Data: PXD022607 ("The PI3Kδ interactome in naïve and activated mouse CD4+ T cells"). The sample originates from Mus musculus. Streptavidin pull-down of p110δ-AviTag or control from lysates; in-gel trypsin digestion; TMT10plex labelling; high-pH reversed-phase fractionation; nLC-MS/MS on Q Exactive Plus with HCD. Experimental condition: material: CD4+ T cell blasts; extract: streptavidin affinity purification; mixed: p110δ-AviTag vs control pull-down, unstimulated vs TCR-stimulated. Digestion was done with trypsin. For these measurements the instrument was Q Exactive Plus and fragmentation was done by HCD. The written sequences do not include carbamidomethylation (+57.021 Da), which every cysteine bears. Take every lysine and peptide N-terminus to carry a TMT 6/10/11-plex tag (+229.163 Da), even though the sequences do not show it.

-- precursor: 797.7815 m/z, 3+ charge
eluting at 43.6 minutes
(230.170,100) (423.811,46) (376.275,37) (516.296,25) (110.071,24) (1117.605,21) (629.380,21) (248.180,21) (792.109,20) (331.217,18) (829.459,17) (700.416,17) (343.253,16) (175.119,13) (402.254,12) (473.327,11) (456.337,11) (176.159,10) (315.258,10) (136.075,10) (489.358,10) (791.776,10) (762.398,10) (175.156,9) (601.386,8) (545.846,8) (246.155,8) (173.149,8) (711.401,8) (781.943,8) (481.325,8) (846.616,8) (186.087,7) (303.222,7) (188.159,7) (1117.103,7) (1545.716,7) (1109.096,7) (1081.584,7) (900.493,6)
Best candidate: TANLAEANASEEDKIK, 99%
Mods: only the fixed ones
Explained intensity: 65%
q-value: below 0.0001
Source protein: E3 ubiquitin-protein ligase RBBP6 (Rbbp6, P97868)
Labelled peaks: 230.17 (cleaved tag), 423.81 (y(3)^2+), 376.28 (y(1)), 516.30 (b(3)), 629.38 (b(4)), 792.11 (parent-17^3+), 331.22 (b(1)), 829.46 (b(6)), 700.42 (b(5)), 402.25 (b(2)), 489.36 (y(2)), 791.78 (parent-18^3+), 601.39 (a(4)), 545.85 (y(5)^2+), 781.94 (y(10)^2+), 481.33 (y(4)^2+), 846.62 (y(3)), 186.09 (internal AN), 303.22 (a(1)), 1545.72 (b(13)), 900.49 (b(7))